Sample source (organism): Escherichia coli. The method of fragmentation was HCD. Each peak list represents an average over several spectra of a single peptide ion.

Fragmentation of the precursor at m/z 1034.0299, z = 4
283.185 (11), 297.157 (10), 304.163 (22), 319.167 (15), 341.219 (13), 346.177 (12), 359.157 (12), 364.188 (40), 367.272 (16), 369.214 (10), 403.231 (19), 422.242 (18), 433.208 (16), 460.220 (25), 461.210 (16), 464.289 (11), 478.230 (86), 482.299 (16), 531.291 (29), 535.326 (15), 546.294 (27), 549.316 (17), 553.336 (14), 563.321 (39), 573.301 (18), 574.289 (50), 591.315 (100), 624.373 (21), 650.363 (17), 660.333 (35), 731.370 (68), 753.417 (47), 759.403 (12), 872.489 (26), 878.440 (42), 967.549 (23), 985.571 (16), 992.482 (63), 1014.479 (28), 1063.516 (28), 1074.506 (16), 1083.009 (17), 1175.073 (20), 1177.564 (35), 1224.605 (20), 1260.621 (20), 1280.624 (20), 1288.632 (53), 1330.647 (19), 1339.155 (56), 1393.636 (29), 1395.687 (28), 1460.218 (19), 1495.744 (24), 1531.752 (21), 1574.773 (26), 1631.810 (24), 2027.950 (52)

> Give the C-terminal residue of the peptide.
It is arginine (R).

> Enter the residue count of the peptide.
It has 39 residues.

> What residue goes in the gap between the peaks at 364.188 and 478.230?
The residue matching the gap of 114.042 is asparagine (N), residue mass 114.043.

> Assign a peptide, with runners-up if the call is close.
SYLNIPAIISAAEITGAVAIHPGYGFLSENANFAEQVER, confident

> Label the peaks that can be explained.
{"304.163": "y2", "341.219": "internal LNI", "346.177": "b3-H2O", "359.157": "internal SAAE", "364.188": "b3", "403.231": "y3", "460.220": "b4-H2O", "478.230": "b4", "482.299": "internal PAIIS", "531.291": "y4", "553.336": "internal PAIISA", "563.321": "a5", "573.301": "b5-H2O", "574.289": "b5-NH3", "591.315": "b5", "660.333": "y5", "731.370": "y6", "759.403": "b7", "872.489": "b8", "878.440": "y7", "985.571": "b9", "992.482": "y8", "1014.479": "y18^2", "1063.516": "y9", "1083.009": "y19^2", "1175.073": "y21^2", "1177.564": "y10", "1224.605": "y22^2", "1288.632": "y24^2", "1330.647": "y25-NH3^2", "1339.155": "y25^2", "1393.636": "y12", "1395.687": "y26^2", "1460.218": "y27^2", "1495.744": "y28^2", "1574.773": "y30^2", "2027.950": "y18"}

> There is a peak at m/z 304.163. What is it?
The peak at m/z 304.163 is assigned to y2, which represents the last 2 residues (ER), charge 1+.

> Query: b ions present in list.
b3, b4, b5, b7, b8 and b9.

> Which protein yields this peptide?
Biotin carboxylase (accC, P24182), residues 59 to 97.